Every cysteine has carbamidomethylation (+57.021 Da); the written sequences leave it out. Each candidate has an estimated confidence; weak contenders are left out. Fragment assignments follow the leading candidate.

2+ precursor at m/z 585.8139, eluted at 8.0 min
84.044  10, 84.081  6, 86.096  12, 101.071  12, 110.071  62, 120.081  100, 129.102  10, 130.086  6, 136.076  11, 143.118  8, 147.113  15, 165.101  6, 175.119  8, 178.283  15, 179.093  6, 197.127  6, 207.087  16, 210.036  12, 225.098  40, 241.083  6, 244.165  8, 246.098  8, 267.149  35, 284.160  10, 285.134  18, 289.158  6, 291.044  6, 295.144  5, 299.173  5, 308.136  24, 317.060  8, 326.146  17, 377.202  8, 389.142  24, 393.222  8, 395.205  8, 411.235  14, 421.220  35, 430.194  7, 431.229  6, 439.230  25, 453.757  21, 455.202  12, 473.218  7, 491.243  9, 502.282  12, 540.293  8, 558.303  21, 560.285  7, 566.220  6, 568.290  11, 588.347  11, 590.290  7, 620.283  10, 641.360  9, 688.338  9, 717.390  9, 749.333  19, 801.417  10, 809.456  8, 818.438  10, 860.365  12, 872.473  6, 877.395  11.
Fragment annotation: 175.119 (y1 +R), 431.229 (y4 +AQG), 560.285 (y5 +E), 688.338 (y6 +Q), 801.417 (y7 +L), 872.473 (y8 +A), 299.173 (b3 +AVQ), 143.118 (a2), 84.044 (Imm-E-H2O), 86.096 (Imm-L/I), 101.071 (Imm-Q)
Matches:
  AVQALQEAQGR (leaning, 80%)

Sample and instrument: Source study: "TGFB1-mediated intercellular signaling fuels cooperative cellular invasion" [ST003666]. Source organism: Homo sapiens. The study asks how leader and follower cell subpopulations, isolated from a collectively invading cancer cell population by image-guided selection (SaGA), communicate during cooperative invasion. Conditioned media from the two subpopulations were compared by label-free proteomics to define differences in their secreted proteins. Experimental condition: material: conditioned medium; strain: follower subpopulation. Peptides were produced with trypsin as the protease. Fragmentation by HCD; spectra measured on Thermo Orbitrap Fusion Lumos Tribrid.